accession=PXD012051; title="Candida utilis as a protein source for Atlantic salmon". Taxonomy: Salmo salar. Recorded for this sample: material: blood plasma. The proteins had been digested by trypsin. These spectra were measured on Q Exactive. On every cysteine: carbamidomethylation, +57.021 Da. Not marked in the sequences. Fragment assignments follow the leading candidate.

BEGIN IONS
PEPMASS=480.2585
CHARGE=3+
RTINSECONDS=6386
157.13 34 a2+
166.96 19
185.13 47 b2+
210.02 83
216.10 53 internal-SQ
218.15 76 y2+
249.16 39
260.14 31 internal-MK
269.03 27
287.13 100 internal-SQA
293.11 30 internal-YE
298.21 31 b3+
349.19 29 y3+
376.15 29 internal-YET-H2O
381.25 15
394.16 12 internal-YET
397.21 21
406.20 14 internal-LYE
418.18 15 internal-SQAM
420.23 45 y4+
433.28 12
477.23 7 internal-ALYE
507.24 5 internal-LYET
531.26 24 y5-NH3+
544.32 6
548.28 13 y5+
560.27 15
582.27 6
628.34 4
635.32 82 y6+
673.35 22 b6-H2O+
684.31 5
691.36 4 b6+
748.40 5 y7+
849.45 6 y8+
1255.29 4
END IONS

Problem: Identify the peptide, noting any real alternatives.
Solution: LALYETISQAMKA
Certainty: secure

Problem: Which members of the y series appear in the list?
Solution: y2, y3, y4, y5, y6, y7 and y8.

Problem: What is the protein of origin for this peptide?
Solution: Apolipoprotein A-I isoform X1 (LOC100136573, A0A1S3NQ06), residues 250 to 262; it is shared, with other genes numbering 1.

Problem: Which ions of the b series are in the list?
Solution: b2, b3 and b6.

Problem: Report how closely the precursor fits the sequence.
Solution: The calculated value is m/z 480.2585, and the resulting error is -0.1 ppm.